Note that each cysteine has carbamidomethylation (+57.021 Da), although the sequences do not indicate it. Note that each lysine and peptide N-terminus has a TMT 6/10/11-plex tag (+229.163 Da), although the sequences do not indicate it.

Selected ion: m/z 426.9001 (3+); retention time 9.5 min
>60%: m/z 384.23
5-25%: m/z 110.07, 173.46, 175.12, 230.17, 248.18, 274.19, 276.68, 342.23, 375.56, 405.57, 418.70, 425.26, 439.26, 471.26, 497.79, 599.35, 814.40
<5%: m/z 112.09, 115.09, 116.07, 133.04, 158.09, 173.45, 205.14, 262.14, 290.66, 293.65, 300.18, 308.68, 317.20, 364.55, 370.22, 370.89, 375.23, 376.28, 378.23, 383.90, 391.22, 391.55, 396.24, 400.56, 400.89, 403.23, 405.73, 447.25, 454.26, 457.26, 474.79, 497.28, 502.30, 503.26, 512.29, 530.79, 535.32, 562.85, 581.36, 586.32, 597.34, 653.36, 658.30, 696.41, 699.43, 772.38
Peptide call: M[Oxidation]M[Oxidation]RPVEVR
Estimated probability: 99%
Modified residues: oxidation on M1 and oxidation on M2
Theoretical neutral mass: 1277.6787 Da
Mass error: -0.2 ppm
Explained intensity: 26%
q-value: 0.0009
Precursor neutral mass: 1277.678 Da
Matched peaks:
imm. R-NH3 112.09
y1-NH3 158.09
y1 175.12
whole tag 230.17
y2 274.19
y5++ 300.18
y6++ 378.23
y3 403.23
parent-CH4SO+++ 405.57
y4 502.30
b6++ 503.26
y5 599.35

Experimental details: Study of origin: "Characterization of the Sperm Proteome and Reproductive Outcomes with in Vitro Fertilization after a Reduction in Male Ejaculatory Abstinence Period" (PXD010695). Organism: Homo sapiens. Sample details: material: sperm from semen; clinical group: normal. Protease used: trypsin. The instrument was Orbitrap Fusion, and the fragmentation method was HCD.